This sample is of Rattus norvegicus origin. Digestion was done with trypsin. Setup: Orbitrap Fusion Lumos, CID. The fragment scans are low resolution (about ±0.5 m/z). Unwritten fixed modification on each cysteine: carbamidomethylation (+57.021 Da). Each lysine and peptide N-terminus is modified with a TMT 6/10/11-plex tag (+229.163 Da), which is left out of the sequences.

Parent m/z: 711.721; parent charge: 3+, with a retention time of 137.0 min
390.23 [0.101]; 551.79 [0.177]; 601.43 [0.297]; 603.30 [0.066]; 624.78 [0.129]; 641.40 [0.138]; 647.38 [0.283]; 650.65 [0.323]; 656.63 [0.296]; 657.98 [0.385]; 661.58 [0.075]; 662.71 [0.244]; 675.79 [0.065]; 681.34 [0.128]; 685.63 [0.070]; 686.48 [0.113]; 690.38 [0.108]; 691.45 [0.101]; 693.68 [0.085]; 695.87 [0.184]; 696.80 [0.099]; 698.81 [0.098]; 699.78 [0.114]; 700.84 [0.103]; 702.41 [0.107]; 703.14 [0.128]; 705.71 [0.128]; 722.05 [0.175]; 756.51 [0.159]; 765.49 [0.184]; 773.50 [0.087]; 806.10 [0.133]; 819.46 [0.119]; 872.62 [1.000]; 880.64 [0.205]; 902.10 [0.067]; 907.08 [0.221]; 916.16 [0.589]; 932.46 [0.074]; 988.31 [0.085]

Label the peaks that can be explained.
y3 = 390.23 | y8 = 819.46 | y9 = 932.46 | b5++ = 551.79 | b6++ = 601.43 | b7++ = 657.98 | b8++ = 686.48 | b9++ = 722.05 | b12++ = 872.62 | b13++ = 916.16 | b10-H2O++ = 756.51 | b11-H2O++ = 806.10 | b13-H2O++ = 907.08

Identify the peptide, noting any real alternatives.
- KLNCQVIGASVDSHF - 99%